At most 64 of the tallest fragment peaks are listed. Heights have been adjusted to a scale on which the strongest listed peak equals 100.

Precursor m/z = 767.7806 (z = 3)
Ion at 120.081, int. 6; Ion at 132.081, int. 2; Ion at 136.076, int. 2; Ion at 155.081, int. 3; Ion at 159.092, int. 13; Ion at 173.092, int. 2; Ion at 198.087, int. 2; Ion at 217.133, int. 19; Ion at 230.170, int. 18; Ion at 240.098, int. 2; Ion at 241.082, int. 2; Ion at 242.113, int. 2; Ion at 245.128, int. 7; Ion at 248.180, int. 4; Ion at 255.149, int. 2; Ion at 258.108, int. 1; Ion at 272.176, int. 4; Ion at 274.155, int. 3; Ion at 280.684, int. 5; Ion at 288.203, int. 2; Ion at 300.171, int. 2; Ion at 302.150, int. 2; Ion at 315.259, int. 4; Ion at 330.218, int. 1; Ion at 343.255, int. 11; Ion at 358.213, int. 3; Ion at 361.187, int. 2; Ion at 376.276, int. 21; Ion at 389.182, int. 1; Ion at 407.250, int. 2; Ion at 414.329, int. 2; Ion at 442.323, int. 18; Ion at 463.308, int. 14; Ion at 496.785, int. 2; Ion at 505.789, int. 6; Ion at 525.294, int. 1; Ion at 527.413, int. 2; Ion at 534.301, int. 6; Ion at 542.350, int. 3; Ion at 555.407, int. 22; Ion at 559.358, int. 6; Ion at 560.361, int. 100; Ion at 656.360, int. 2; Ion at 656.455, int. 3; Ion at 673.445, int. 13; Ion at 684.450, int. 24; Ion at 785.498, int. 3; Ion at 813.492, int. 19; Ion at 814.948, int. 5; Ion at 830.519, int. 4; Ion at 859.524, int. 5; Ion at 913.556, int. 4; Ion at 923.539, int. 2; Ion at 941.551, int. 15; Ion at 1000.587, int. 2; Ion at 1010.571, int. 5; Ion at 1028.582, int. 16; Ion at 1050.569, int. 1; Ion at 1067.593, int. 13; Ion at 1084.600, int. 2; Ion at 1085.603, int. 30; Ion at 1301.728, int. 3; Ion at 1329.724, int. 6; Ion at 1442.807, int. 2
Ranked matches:
* (tmt)-LVIEEQSGPFIWIPSK(tmt) [very high, 99%]
Modifications: a TMT 6/10/11-plex tag on the N-terminus and a TMT 6/10/11-plex tag on K16
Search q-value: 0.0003
Species: Rattus norvegicus
Observed mass: 2300.320 Da
Stretches of unproven order: P9-F10
Fragment annotation: 120.081 [F immonium]; 155.081 [int. GP]; 159.092 [W immonium]; 217.133 [int. PF-CO]; 230.170 [cleaved tag]; 240.098 [int. EQ-H2O]; 242.113 [int. SGP]; 245.128 [int. PF]; 258.108 [int. EQ]; 272.176 [int. IW-CO]; 280.684 [y3^2+]; 300.171 [int. IW]; 302.150 [int. GPF]; 315.259 [a1]; 343.255 [b1]; 358.213 [int. PFI]; 376.276 [y1]; 389.182 [int. SGPF]; 414.329 [a2]; 442.323 [b2]; 463.308 [y2]; 527.413 [a3]; 542.350 [y3-H2O]; 555.407 [b3]; 560.361 [y3]; 656.455 [a4]; 673.445 [y4]; 684.450 [b4]; 785.498 [a5]; 813.492 [b5]; 859.524 [y5]; 913.556 [a6]; 923.539 [b6-H2O]; 941.551 [b6]; 1000.587 [a7]; 1010.571 [b7-H2O]; 1028.582 [b7]; 1067.593 [b8-H2O]; 1085.603 [b8]; 1301.728 [a10]; 1329.724 [b10]; 1442.807 [b11]

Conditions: Derived from Rattus norvegicus. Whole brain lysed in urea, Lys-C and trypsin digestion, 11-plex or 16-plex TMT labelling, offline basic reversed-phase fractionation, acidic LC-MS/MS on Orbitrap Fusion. Experimental condition: material: whole brain. Peptides were generated by digestion with trypsin. Data were collected with HCD fragmentation on Orbitrap Fusion.